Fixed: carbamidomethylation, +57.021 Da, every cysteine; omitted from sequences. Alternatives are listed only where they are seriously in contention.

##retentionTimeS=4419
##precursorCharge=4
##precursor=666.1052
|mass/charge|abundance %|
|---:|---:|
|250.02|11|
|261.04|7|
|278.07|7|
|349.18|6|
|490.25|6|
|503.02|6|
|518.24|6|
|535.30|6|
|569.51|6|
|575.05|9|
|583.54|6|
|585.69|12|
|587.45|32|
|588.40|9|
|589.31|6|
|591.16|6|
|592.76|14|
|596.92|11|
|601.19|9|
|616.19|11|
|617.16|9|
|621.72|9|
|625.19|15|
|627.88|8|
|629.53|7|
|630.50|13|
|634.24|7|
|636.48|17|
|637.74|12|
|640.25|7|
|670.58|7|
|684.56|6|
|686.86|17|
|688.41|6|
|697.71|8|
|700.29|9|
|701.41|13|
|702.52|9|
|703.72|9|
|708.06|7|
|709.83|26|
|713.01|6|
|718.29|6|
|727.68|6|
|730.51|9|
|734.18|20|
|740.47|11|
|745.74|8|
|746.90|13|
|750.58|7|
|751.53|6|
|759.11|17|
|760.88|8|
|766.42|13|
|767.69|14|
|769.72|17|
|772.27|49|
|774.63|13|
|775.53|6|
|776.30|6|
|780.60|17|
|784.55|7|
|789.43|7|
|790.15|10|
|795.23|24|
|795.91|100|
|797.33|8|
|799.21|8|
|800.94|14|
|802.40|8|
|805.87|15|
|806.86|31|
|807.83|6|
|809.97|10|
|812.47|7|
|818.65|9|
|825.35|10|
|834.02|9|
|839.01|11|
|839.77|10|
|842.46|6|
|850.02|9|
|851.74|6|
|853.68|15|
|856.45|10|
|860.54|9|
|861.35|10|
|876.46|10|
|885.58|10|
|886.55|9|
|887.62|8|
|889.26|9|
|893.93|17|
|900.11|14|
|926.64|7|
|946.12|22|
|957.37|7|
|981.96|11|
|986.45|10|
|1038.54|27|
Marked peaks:
y4	490.25
y5	587.45
y6	701.41
y7	772.27
y8	885.58
y21 3+	795.91
b2	278.07
b3	349.18
b4	535.30
b9 2+	575.05
b15 2+	889.26
b4-NH3	518.24
y5 isotope	588.40
Proposed peptide: NYAWLRKTDDSKAVQLANPKTLE, 0.99
PTMs: none | Mass error: -0.2 ppm | Bond coverage: 9 of 22 | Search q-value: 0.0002 | Species: Schizosaccharomyces pombe | Residues the ladder does not order: N1-Y2, L5-D9, D10-Q15, K20-E23

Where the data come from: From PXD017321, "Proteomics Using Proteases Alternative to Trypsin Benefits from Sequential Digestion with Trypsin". Source species: Schizosaccharomyces pombe OY26. Instrument = LTQ Orbitrap Elite; fragmentation = CID. Fragments were measured at unit resolution, so match them within 0.5 m/z.